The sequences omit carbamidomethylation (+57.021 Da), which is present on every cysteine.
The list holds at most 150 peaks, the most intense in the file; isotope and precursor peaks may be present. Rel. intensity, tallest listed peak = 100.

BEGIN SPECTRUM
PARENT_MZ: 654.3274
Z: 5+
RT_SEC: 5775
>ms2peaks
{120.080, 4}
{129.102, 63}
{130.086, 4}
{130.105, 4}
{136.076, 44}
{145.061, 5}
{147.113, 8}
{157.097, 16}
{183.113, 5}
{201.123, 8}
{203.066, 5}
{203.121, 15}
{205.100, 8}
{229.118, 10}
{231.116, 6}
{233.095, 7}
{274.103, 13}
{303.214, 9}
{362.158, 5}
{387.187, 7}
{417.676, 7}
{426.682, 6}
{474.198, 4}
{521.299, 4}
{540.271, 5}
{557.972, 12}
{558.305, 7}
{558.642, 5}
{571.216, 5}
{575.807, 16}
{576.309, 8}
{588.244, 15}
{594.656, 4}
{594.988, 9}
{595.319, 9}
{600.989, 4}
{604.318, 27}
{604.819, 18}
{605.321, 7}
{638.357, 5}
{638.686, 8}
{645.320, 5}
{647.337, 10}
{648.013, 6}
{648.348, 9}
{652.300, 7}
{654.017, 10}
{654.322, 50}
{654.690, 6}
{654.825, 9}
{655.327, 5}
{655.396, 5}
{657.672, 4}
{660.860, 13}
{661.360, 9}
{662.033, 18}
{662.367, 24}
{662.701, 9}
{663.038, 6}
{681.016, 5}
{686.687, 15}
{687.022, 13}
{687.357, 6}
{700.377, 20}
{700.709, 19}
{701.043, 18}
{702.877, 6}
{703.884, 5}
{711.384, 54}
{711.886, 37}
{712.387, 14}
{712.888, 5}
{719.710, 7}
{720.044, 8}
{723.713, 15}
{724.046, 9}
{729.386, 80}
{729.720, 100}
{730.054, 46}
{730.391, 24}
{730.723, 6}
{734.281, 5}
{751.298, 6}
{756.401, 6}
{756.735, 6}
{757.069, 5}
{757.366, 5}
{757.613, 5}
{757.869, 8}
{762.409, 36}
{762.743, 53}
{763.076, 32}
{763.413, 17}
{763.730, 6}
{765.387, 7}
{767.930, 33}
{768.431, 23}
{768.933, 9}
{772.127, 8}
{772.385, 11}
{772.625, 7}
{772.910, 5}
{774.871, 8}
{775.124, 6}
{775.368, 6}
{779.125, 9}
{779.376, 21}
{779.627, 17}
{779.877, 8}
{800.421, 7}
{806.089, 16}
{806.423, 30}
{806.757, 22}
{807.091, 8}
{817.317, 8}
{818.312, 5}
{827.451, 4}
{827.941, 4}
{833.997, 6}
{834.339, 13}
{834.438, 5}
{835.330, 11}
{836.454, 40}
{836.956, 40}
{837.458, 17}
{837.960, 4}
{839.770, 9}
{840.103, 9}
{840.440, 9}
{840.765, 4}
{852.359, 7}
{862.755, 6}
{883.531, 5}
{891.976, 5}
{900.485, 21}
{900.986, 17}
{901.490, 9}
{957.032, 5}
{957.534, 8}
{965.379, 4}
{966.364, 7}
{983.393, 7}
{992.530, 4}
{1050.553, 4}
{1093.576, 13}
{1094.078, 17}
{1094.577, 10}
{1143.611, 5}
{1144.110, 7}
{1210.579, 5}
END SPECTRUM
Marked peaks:
147.113 y1
303.214 y2
575.807 y10²⁺
604.318 y11²⁺
660.860 y12²⁺
711.384 y13²⁺
767.930 y14²⁺
836.454 y15²⁺
557.972 y15³⁺
900.485 y16²⁺
957.032 y17²⁺
638.357 y17³⁺
662.033 y18³⁺
700.377 y19³⁺
1093.576 y20²⁺
729.386 y20³⁺
762.409 y21³⁺
806.089 y22³⁺
839.770 y23³⁺
229.118 b2
474.198 b4
588.244 b5
852.359 b7
983.393 b8
129.102 y1-H2O
130.086 y1-NH3
702.877 y13-NH3²⁺
827.451 y15-H2O²⁺
827.941 y15-NH3²⁺
891.976 y16-NH3²⁺
571.216 b5-NH3
734.281 b6-NH3
834.339 b7-H2O
835.330 b7-NH3
965.379 b8-H2O
966.364 b8-NH3
201.123 a2
654.322 precursor⁵⁺
203.066 int SD
203.121 int MV-CO
205.100 int TM-CO
231.116 int MV
233.095 int TM
274.103 int SDA
387.187 int SDAL
136.076 imm(Y)
130.105 y1-H2O+i
558.305 y15³⁺+i
558.642 y15³⁺+2i
576.309 y10²⁺+i
604.819 y11²⁺+i
605.321 y11²⁺+2i
638.686 y17³⁺+i
661.360 y12²⁺+i
662.367 y18³⁺+i
662.701 y18³⁺+2i
663.038 y18³⁺+3i
700.709 y19³⁺+i
701.043 y19³⁺+2i
711.886 y13²⁺+i
712.387 y13²⁺+2i
712.888 y13²⁺+3i
729.720 y20³⁺+i
730.054 y20³⁺+2i
730.391 y20³⁺+3i
762.743 y21³⁺+i
763.076 y21³⁺+2i
763.413 y21³⁺+3i
768.431 y14²⁺+i
768.933 y14²⁺+2i
806.423 y22³⁺+i
806.757 y22³⁺+2i
807.091 y22³⁺+3i
836.956 y15²⁺+i
837.458 y15²⁺+2i
837.960 y15²⁺+3i
840.103 y23³⁺+i
840.440 y23³⁺+2i
900.986 y16²⁺+i
901.490 y16²⁺+2i
957.534 y17²⁺+i
1094.078 y20²⁺+i
1094.577 y20²⁺+2i
Top candidate: LDMNNYTMVSDALQHITIGPPAHSRSDRK
Assignment confidence: confident, 99%
Other possibilities: none
Modified residues: none
Formula: C138H223N43O45S2
Calculated mass: 3266.5925 Da
Intensity explained: 76%
Backbone bonds with an ion: 19 of 28
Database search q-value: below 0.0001
Protein: Rho GTPase-activating protein 190 isoform X1 (LOC113498072, A0A7E5VZJ4)
Species: Trichoplusia ni
Measured neutral mass: 3266.601 Da

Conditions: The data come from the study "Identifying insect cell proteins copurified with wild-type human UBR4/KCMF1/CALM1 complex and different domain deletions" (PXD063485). This one is from Trichoplusia ni. Digest: trypsin. Spectra were recorded on Orbitrap Exploris 480 using HCD fragmentation.